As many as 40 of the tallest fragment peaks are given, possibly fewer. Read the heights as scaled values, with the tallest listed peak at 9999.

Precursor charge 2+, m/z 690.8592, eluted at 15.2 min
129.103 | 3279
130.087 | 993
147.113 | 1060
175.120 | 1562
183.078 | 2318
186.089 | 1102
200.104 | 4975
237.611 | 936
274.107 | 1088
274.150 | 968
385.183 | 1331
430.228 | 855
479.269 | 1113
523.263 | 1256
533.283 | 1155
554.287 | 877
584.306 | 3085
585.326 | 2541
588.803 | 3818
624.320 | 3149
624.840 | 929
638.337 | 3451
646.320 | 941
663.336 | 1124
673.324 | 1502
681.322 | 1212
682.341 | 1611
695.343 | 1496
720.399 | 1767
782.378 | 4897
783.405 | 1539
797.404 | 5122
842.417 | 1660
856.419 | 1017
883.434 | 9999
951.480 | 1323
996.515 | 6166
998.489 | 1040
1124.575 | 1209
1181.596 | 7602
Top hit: AQGQLTSATAYNR (0.90)
Modifications: none
Error: +17.7 ppm
Matched intensity: 53%
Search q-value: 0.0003
Source protein: Acriflavine resistance protein B (C3Y92_12860, A0A4P6HRX9)
Observed mass: 1379.704 Da
Peaks accounted for:
129.103 | 3279 ?
130.087 | 993 ?
147.113 | 1060 ?
175.120 | 1562 y1
183.078 | 2318 b2-NH3
186.089 | 1102 internal QG
200.104 | 4975 b2
237.611 | 936 ?
274.107 | 1088 ?
274.150 | 968 ?
385.183 | 1331 b4
430.228 | 855 ?
479.269 | 1113 ?
523.263 | 1256 y4
533.283 | 1155 ?
554.287 | 877 ?
584.306 | 3085 ?
585.326 | 2541 ?
588.803 | 3818 ?
624.320 | 3149 y5
624.840 | 929 ?
638.337 | 3451 ?
646.320 | 941 y12-H2O^2
663.336 | 1124 ?
673.324 | 1502 ?
681.322 | 1212 ?
682.341 | 1611 parent-NH3^2
695.343 | 1496 y6
720.399 | 1767 ?
782.378 | 4897 y7
783.405 | 1539 ?
797.404 | 5122 ?
842.417 | 1660 ?
856.419 | 1017 ?
883.434 | 9999 y8
951.480 | 1323 ?
996.515 | 6166 y9
998.489 | 1040 ?
1124.575 | 1209 y10
1181.596 | 7602 y11

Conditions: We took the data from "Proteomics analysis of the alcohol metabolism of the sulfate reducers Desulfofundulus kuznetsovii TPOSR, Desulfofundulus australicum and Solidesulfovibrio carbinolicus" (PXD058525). Recorded for this sample: material: cells; genotype: wild type; treatment: electron donor: methanol; dose: 20 mM; medium: sulfate basal medium with cobalt and vitamin B12; time: mid-exponential phase. Enzyme: trypsin. Tandem mass spectra were obtained on Orbitrap Exploris 480 by means of HCD fragmentation.